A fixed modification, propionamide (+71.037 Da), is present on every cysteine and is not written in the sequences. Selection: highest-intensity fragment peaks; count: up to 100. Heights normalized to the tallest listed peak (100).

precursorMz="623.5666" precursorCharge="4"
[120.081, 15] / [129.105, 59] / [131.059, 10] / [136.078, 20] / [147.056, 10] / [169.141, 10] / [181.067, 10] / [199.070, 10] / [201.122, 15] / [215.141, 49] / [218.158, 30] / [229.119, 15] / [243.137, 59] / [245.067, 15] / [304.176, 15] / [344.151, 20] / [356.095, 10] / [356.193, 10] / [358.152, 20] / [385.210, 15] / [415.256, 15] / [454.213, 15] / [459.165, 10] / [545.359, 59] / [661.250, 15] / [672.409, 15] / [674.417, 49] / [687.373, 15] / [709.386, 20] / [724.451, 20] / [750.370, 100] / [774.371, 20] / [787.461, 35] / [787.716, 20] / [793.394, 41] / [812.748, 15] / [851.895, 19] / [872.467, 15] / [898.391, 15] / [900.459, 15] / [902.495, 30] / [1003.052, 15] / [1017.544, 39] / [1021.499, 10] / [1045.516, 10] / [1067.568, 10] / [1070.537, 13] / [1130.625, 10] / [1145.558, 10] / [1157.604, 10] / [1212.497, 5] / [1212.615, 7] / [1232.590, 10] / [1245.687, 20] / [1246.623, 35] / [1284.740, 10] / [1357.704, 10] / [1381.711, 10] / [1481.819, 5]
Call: LEDECSELKKDIDDLELTLAK (confidence 0.99)
Mods: only the fixed ones | Precursor error: -1.5 ppm | Measured neutral mass: 2490.237 Da | Order not fixed by the main ion series: E4-C5, S6-K9, D13-L15, L17-K21
Identified fragments: 201.122 y2-NH3 | 215.141 a2 | 229.119 int(DI) | 243.137 b2 | 415.256 y4-NH3 | 545.359 y5 | 661.250 b5 | 674.417 y6 | 687.373 y12^2+ | 750.370 y19^3+ | 793.394 y20^3+ | 1017.544 y9 | 1021.499 b17-H2O^2+ | 1067.568 y18^2+ | 1130.625 y10 | 1246.623 b10

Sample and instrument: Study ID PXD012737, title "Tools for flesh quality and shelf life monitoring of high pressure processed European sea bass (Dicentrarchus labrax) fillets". Organism of origin: Dicentrarchus labrax. Sample conditions: run type: pooled QC. Enzyme: trypsin. Acquired on TripleTOF 5600.